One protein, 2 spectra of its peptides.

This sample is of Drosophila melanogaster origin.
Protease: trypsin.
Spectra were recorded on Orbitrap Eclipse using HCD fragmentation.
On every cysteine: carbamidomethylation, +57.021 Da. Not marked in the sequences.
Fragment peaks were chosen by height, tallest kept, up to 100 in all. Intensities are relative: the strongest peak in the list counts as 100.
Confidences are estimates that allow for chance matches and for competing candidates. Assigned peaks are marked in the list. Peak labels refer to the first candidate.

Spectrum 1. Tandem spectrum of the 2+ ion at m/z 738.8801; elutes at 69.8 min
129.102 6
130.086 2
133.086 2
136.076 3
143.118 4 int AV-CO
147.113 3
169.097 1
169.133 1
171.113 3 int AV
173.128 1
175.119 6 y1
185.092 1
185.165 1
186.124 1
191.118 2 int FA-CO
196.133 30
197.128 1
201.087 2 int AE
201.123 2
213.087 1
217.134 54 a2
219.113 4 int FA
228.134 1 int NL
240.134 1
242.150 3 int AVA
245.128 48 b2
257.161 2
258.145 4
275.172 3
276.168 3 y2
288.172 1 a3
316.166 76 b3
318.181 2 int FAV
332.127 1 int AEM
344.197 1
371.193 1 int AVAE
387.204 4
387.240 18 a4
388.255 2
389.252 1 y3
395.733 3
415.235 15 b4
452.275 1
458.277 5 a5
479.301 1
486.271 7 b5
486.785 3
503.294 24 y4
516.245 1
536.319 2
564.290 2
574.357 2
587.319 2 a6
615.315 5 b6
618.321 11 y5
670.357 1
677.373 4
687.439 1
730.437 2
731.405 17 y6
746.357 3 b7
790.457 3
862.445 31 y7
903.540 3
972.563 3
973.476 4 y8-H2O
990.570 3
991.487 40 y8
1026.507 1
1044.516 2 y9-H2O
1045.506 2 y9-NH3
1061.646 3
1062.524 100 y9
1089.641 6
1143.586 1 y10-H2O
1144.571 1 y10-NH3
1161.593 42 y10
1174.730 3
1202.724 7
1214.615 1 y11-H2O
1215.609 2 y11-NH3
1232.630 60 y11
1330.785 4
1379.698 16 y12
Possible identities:
1) PFAVAEMLDNLTR | 99%

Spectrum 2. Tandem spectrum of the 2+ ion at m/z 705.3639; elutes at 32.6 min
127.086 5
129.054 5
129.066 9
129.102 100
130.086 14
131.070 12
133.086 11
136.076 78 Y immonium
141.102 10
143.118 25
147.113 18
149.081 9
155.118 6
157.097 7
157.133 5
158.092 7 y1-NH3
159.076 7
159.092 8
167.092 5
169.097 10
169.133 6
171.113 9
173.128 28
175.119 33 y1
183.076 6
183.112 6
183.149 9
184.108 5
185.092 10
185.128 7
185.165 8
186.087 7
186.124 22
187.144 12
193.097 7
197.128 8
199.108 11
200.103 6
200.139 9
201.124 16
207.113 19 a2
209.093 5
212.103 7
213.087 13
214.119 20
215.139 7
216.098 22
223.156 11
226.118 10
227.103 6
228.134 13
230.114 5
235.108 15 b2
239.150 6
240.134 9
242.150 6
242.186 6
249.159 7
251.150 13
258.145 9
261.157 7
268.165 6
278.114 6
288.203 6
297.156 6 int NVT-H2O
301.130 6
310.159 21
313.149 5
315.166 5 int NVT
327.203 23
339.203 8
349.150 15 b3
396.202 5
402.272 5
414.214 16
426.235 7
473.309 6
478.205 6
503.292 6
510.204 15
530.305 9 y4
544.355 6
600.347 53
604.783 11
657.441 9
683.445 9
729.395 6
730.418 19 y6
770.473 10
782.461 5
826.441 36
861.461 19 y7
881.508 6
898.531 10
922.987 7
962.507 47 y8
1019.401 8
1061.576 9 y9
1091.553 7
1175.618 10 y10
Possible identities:
1) AYNVTMSLIQNR | 99%

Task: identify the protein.
26S proteasome non-ATPase regulatory subunit 1 (Rpn2, Q9V3P6).

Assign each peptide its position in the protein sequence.
AYNVTMSLIQNR (180-191), PFAVAEMLDNLTR (226-238).

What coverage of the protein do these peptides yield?
Coverage 2% (25/1020 residues).